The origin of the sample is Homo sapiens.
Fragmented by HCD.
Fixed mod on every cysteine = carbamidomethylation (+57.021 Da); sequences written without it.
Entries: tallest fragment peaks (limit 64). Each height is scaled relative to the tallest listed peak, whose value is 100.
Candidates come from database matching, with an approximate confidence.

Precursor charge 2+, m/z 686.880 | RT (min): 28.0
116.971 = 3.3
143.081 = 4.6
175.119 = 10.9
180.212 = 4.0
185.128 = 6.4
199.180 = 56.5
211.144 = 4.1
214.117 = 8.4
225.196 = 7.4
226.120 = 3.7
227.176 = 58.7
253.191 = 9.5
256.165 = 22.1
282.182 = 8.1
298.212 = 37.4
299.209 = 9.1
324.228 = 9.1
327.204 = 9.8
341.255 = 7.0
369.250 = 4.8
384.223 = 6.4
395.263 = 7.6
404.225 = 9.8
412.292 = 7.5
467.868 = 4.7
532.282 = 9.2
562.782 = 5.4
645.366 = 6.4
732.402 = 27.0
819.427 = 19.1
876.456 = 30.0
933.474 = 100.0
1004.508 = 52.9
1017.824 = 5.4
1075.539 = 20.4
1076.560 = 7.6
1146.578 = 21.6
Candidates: {"LLAAAGGSSLQTQR": "99%"}
Modifications: none
Species: Homo sapiens
Fragment annotation: y1 at 175.119 | y3 at 404.225 | y4 at 532.282 | y5 at 645.366 | y6 at 732.402 | y7 at 819.427 | y8 at 876.456 | y9 at 933.474 | y10 at 1004.508 | y11 at 1075.539 | y12 at 1146.578 | b2 at 227.176 | b3 at 298.212 | b4 at 369.250 | a2 at 199.180 | a4 at 341.255 | int. AA at 143.081 | int. LA at 185.128 | int. AAA at 214.117 | int. LAA at 256.165 | int. LAAA at 327.204